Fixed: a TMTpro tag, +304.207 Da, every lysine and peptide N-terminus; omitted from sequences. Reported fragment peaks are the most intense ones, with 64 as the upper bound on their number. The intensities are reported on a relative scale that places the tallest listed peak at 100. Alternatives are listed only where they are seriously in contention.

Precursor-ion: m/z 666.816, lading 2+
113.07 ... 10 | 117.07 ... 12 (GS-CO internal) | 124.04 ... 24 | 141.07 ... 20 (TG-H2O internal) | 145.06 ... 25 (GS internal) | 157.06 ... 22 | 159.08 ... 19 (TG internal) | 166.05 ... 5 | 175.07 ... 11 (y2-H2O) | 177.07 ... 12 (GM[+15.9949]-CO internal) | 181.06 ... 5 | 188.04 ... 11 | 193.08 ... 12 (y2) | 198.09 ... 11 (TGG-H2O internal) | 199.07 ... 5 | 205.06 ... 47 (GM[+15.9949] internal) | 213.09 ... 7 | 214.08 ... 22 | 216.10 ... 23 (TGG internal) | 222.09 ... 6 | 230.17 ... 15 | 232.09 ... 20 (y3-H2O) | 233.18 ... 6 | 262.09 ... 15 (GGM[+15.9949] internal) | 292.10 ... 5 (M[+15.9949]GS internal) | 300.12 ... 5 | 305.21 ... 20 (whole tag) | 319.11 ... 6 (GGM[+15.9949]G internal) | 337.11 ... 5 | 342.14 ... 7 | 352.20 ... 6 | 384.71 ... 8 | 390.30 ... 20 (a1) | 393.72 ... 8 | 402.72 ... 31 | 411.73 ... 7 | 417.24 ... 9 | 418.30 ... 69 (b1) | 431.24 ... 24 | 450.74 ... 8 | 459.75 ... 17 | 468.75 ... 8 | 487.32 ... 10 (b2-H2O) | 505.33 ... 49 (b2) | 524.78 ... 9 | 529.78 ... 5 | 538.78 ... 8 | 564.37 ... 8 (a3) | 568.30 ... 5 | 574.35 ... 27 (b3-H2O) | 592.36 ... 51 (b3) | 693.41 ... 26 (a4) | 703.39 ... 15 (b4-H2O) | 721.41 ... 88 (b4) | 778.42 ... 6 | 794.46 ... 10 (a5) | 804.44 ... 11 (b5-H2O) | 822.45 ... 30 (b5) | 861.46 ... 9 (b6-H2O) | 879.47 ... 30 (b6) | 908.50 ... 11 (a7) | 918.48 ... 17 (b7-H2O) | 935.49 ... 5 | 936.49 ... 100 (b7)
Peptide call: LSSETGGM[+15.9949]GSS
P(correct): 0.99
Alternative assignments: none
Intensity explained: 73%
Bonds covered: 8 of 10
From protein: Poly(rC)-binding protein 2 (PCBP2, Q15366)
Location: 355-365
Taxon: Homo sapiens
Order taken from the database: M8-G9

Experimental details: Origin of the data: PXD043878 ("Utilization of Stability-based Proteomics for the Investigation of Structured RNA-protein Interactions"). The sample was sourced from Homo sapiens. Sample details: strain: LNCaP; material: nuclear lysate. Digestion protease: trypsin. Fragmentation: HCD; instrument: Orbitrap Exploris 480.